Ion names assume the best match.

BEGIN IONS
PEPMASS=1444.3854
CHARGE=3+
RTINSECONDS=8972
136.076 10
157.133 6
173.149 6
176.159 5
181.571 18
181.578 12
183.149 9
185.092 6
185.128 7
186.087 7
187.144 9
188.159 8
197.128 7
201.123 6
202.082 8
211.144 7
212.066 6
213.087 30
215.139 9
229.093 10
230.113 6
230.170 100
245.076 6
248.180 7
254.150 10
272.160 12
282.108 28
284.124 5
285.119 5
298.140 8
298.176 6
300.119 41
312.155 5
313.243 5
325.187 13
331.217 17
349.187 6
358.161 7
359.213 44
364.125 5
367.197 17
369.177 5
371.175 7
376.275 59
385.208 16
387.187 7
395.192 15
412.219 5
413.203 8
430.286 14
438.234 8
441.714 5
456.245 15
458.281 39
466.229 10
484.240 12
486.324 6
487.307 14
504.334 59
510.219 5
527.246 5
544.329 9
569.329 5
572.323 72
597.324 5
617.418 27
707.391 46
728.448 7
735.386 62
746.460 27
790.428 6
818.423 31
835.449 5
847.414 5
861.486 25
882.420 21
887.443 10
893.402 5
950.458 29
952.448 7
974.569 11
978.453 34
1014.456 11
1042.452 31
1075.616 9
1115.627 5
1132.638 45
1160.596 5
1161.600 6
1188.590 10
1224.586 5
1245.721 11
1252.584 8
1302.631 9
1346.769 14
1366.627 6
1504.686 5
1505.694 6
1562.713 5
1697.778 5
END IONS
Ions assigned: 230.170 (tag ion); 572.323 (b3); 735.386 (b4); 376.275 (y1); 504.334 (y2); 707.391 (a4); 1132.638 (y8); 359.213 (b1); 300.119 (internal PDS); 458.281 (b2); 978.453 (b6-CH4SO); 1042.452 (b6); 818.423 (b5-CH4SO); 213.087 (internal PD); 282.108 (internal PDS-H2O); 746.460 (y4); 617.418 (y3); 861.486 (y5); 882.420 (b5); 331.217 (a1); 1346.769 (y10); 430.286 (a2); 487.307 (y2-NH3); 325.187 (internal PLN); 484.240 (internal PDSLA); 272.160 (internal SLA); 974.569 (y6); 1014.456 (a6); 1245.721 (y9); 136.076 (Imm-Y); 254.150 (internal SLA-H2O); 1188.590 (b8-CH4SO); 229.093 (internal NN); 187.144 (internal TL-CO); 1302.631 (b9-CH4SO); 215.139 (internal TL); 1075.616 (y7); 544.329 (a3); 183.149 (internal PL-CO); 1252.584 (b8); 413.203 (internal PDSL); 202.082 (internal NS); 728.448 (y4-H2O); 185.128 (internal LA); 197.128 (internal TL-H2O); 186.087 (internal AN); 211.144 (internal PL); 371.175 (internal C(+57.02)PL); 358.161 (internal IDE); 387.187 (internal DSLA); 486.324 (y2-H2O); 201.123 (internal SL); 245.076 (internal DE); 157.133 (internal LA-CO); 185.092 (internal PD-CO); 1505.694 (b11-CH4SO M+1); 1366.627 (b9); 1504.686 (b11-CH4SO); 1224.586 (a8); 527.246 (internal PLNSD); 412.219 (internal PLNS); 597.324 (internal PDSLAL)
Top hit: (+229.16)-EVNYM(+15.99)C(+57.02)PLNSDGYPDSLALANNSTLTIGTIDEIQK(+229.16)
Confidence: 99%
Modified residues: a TMT 6/10/11-plex tag on the N-terminus, oxidation on M5, carbamidomethylation on C6 and a TMT 6/10/11-plex tag on K35; Mass error: -1.1 ppm; Intensity explained: 80%; Backbone bonds with an ion: 18 of 34; From protein: DNA damage-binding protein 1 (Ddb1, Q3U1J4); Order not shown by the fragments: P7-L8, S10-L25

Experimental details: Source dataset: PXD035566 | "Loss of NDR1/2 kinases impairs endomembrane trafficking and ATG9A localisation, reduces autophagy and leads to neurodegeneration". Derived from Mus musculus. The sample: strain: C57BL/6J background; material: hippocampus; time: postnatal day 20; extract: total proteome (phospho-enrichment flow-through), high-pH reversed-phase fraction; tmt mix: 5 control and 5 Ndr1/2 double knockout hippocampi; fraction: high-pH fraction 4. The peptides result from digestion with trypsin. Recorded with HCD fragmentation (instrument: Orbitrap Eclipse).